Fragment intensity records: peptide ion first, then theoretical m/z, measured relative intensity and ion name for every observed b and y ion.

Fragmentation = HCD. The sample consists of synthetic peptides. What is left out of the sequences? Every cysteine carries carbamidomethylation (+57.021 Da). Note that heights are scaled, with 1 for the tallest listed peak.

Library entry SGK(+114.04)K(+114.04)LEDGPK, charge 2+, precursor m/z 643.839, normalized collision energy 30
[1043.512,0.11] <b8>
[986.490,0.31] <b7>
[900.479,0.76] <y7>
[871.463,0.13] <b6>
[742.421,0.17] <b5>
[658.341,0.81] <y6>
[629.337,0.30] <b4>
[600.323,0.32] <y9++>
[571.812,0.79] <y8++>
[545.257,0.37] <y5>
[416.214,0.41] <y4>
[387.199,0.68] <b3>
[301.187,1.00] <y3>
[244.166,0.15] <y2>
[147.113,0.07] <y1>

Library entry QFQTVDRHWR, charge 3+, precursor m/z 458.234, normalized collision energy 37
[719.336,0.05] <b6>
[622.818,0.28] <y9++>
[549.284,0.52] <y8++>
[498.257,0.46] <y3>
[485.254,0.70] <y7++>
[434.730,0.41] <y6++>
[385.196,0.22] <y5++>
[361.198,0.32] <y2>
[327.683,1.00] <y4++>
[249.632,0.06] <y3++>
[175.119,0.96] <y1>

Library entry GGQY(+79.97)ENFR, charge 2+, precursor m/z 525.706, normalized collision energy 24
[936.361,0.04] <y6>
[876.292,0.02] <b7>
[808.303,1.00] <y5>
[729.224,0.02] <b6>
[615.181,0.06] <b5>
[565.273,0.38] <y4>
[497.195,0.32] <y7++>
[486.138,0.19] <b4>
[468.684,0.68] <y6++>
[436.230,0.24] <y3>
[322.187,0.18] <y2>
[243.109,0.21] <b3>
[175.119,0.22] <y1>
[115.050,0.14] <b2>

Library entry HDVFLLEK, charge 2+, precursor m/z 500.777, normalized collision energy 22
[863.487,1.00] <y7>
[854.441,0.59] <b7>
[748.460,0.77] <y6>
[725.398,0.56] <b6>
[649.392,0.24] <y5>
[612.314,0.40] <b5>
[502.324,0.10] <y4>
[499.230,0.12] <b4>
[389.239,0.16] <y3>
[363.203,0.06] <b6++>
[352.162,0.20] <b3>
[276.155,0.36] <y2>
[253.093,0.79] <b2>
[147.113,0.52] <y1>

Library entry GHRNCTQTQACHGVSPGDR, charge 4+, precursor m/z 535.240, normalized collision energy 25
[847.865,0.17] <b15++>
[706.820,0.42] <y13++>
[687.342,0.50] <y7>
[657.775,0.17] <b11++>
[648.623,0.67] <y17+++>
[642.791,1.00] <y12++>
[630.321,0.17] <y6>
[592.267,0.33] <y11++>
[577.760,0.17] <b10++>
[565.579,0.08] <b15+++>
[542.241,0.08] <b9++>
[536.569,0.33] <b14+++>
[528.238,0.25] <y10++>
[503.546,0.67] <b13+++>
[492.719,0.17] <y9++>
[484.539,0.42] <b12+++>
[478.212,0.25] <b8++>
[444.220,0.42] <y4>
[427.688,0.42] <b7++>
[412.704,0.33] <y8++>
[363.659,0.50] <b6++>
[313.135,0.08] <b5++>
[195.088,0.25] <b2>
[175.119,0.17] <y1>

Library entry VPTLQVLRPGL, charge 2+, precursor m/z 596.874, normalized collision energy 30
[1093.673,0.08] <y10>
[996.620,0.37] <y9>
[907.572,0.12] <b8>
[895.572,0.30] <y8>
[782.488,0.50] <y7>
[751.471,0.01] <b7>
[654.430,0.35] <y6>
[638.387,0.03] <b6>
[555.361,0.30] <y5>
[547.340,1.00] <y10++>
[539.319,0.14] <b5>
[531.327,0.02] <b10++>
[502.816,0.03] <b9++>
[498.814,0.01] <y9++>
[454.290,0.04] <b8++>
[448.290,0.03] <y8++>
[442.277,0.18] <y4>
[411.260,0.07] <b4>
[391.748,0.02] <y7++>
[298.176,0.15] <b3>
[286.176,0.28] <y3>
[197.128,0.19] <b2>
[189.123,0.01] <y2>
[132.102,0.07] <y1>

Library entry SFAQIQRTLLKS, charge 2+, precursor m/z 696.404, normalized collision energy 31
[1158.663,1.00] <b10>
[1157.700,0.21] <y10>
[1086.663,0.15] <y9>
[1045.579,0.54] <b9>
[958.604,0.26] <y8>
[932.495,0.16] <b8>
[845.520,0.29] <y7>
[831.447,0.08] <b7>
[717.462,0.12] <y6>
[652.888,0.19] <y11++>
[643.883,0.04] <b11++>
[579.354,0.29] <y10++>
[561.361,0.03] <y5>
[547.287,0.06] <b5>
[543.835,0.11] <y9++>
[523.293,0.05] <b9++>
[466.751,0.17] <b8++>
[460.313,0.03] <y4>
[434.203,0.21] <b4>
[347.229,0.16] <y3>
[306.145,0.22] <b3>
[235.108,0.54] <b2>
[234.145,0.64] <y2>

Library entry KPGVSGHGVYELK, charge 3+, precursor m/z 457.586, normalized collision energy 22
[989.505,0.02] <y9>
[819.447,0.01] <b9>
[708.393,0.17] <y6>
[663.357,0.01] <b7>
[651.371,0.03] <y5>
[621.828,1.00] <y12++>
[612.822,0.11] <b12++>
[573.301,0.17] <y11++>
[556.280,0.63] <b11++>
[552.303,0.08] <y4>
[544.790,0.02] <y10++>
[526.298,0.03] <b6>
[495.256,0.02] <y9++>
[491.759,0.06] <b10++>
[423.229,0.03] <y7++>
[410.227,0.08] <b9++>
[360.693,0.08] <b8++>
[332.182,0.20] <b7++>
[260.197,0.37] <y2>
[226.155,0.04] <b2>
[147.113,0.08] <y1>

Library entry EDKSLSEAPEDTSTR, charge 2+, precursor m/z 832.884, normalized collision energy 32
[1292.596,0.43] <y12>
[1205.564,0.38] <y11>
[1201.522,0.03] <b11>
[1092.480,0.94] <y10>
[1005.448,0.38] <y9>
[876.406,0.62] <y8>
[860.400,0.10] <b8>
[805.369,1.00] <y7>
[789.362,0.06] <b7>
[768.363,0.07] <y14++>
[710.849,0.24] <y13++>
[708.316,0.03] <y6>
[660.320,0.05] <b6>
[579.273,0.08] <y5>
[573.288,0.16] <b5>
[464.246,0.29] <y4>
[460.204,0.20] <b4>
[373.172,0.09] <b3>
[363.199,0.03] <y3>
[175.119,0.05] <y1>

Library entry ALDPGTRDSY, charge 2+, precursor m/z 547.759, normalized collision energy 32
[910.390,0.17] <y8>
[795.363,1.00] <y7>
[698.310,0.20] <y6>
[641.289,0.04] <y5>
[540.241,0.02] <y4>
[455.699,0.05] <y8++>
[398.185,0.52] <y7++>
[300.155,0.12] <b3>
[269.113,0.01] <y2>
[185.128,0.23] <b2>
[182.081,0.04] <y1>

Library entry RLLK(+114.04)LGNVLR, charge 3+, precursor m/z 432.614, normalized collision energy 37
[795.520,0.03] <b6>
[738.498,0.02] <b5>
[671.420,0.35] <y6>
[625.414,0.15] <b4>
[558.336,1.00] <y5>
[501.314,0.25] <y4>
[398.264,0.02] <b6++>
[387.271,0.20] <y3>
[383.277,0.36] <b3>
[313.211,0.03] <b4++>
[288.203,0.19] <y2>
[270.192,0.12] <b2>
[175.119,0.43] <y1>